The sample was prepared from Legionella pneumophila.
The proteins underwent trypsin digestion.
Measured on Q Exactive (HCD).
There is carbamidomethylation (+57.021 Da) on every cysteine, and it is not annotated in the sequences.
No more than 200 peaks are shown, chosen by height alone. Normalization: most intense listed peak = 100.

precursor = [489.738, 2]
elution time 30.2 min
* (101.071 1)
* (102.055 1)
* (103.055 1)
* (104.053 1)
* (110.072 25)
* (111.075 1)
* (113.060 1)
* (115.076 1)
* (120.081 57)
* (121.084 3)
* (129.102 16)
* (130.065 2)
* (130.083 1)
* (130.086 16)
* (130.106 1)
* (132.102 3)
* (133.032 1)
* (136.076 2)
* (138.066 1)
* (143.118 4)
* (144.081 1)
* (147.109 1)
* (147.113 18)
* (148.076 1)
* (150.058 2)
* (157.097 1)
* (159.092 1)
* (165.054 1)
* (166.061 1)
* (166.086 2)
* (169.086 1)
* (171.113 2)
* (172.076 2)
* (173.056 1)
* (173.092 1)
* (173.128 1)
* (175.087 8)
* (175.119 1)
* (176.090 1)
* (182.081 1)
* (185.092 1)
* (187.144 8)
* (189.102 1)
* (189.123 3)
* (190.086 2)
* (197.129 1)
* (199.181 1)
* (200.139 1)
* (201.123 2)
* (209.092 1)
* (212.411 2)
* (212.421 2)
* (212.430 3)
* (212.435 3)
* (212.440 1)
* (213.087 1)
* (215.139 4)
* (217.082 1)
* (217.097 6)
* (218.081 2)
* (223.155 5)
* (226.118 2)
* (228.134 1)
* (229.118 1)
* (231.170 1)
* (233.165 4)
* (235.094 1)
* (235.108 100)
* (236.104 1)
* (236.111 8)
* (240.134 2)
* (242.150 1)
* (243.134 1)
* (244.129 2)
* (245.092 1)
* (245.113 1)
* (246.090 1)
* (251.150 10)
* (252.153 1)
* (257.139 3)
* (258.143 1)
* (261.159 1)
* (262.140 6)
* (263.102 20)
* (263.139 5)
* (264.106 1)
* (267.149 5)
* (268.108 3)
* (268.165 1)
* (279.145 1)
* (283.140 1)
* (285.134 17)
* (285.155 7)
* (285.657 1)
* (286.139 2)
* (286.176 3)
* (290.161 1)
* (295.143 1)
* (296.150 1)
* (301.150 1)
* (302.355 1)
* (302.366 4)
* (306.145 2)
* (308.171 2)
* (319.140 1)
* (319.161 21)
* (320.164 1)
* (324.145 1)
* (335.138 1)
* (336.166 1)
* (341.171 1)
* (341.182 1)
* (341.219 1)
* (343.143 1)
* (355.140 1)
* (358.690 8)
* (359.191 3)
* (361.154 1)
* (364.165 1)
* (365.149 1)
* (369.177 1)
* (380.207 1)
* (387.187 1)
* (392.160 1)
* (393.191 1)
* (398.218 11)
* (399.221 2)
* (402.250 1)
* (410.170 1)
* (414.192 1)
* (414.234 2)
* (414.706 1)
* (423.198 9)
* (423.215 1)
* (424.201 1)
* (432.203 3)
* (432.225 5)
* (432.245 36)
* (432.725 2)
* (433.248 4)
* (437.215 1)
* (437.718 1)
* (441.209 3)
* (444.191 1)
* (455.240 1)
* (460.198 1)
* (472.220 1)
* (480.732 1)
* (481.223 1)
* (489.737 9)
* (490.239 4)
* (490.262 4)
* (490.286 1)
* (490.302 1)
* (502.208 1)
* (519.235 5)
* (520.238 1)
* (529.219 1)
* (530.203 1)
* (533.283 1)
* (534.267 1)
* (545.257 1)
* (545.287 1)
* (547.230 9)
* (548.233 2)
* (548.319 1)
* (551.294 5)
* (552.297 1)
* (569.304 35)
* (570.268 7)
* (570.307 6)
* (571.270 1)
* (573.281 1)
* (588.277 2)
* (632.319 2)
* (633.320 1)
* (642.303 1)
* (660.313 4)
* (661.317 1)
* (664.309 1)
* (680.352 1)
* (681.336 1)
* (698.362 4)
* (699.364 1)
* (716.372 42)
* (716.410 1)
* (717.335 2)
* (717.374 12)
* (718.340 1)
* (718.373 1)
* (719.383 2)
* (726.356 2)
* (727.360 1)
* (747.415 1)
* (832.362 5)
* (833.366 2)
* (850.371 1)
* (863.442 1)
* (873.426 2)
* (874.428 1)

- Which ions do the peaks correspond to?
  imm. H (110.072), imm. H 13C (111.075), imm. F (120.081), imm. F 13C (121.084), y1-H2O+ (129.102), y1-NH3+ (130.086), LG-CO internal (143.118), y1+ (147.113), LG internal (171.113), GD internal (173.056), HL-CO internal (223.155), a2+ (235.108), a2+ 13C (236.111), y2-H2O+ (244.129), b2-H2O+ (245.092), y2-NH3+ (245.113), HL internal (251.150), HL internal 13C (252.153), FH-CO internal (257.139), FH-CO internal 13C (258.143), y2+ (262.140), b2+ (263.102), b2+ 13C (264.106), FF-CO internal (267.149), FH internal (285.134), y5++ (285.155), y5++ 13C (285.657), LGD internal (286.139), FF internal (295.143), y3-H2O+ (301.150), HLG internal (308.171), y3+ (319.161), y3+ 13C (320.164), y6++ (358.690), y6++ 13C (359.191), b3-H2O+ (392.160), FHL internal (398.218), FHL internal 13C (399.221), b3+ (410.170), y4-H2O+ (414.234), HLGD internal (423.198), y7-H2O++ (423.215), HLGD internal 13C (424.201), FFH internal (432.203), y7++ (432.225), y4+ (432.245), y7++ 13C (432.725), y4+ 13C (433.248), FHLG internal (455.240), precursor-H2O++ (480.732), precursor-NH3++ (481.223), precursor++ (489.737), precursor++ 13C (490.239), a4+ (519.235), a4+ 13C (520.238), b4-H2O+ (529.219), FFHL internal (545.287), b4+ (547.230), b4+ 13C (548.233), y5-H2O+ (551.294), y5-H2O+ 13C (552.297), y5+ (569.304), y5+ 13C (570.307), a5+ (632.319), a5+ 13C (633.320), b5-H2O+ (642.303), b5+ (660.313), b5+ 13C (661.317), y6-H2O+ (698.362), y6-H2O+ 13C (699.364), y6+ (716.372), b6+ (717.335), y6+ 13C (717.374), b6+ 13C (718.340), y6+ 13C2 (718.373), b7+ (832.362), b7+ 13C (833.366), y7+ (863.442)

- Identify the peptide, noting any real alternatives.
  DFFHLGDK
Confidence: 0.99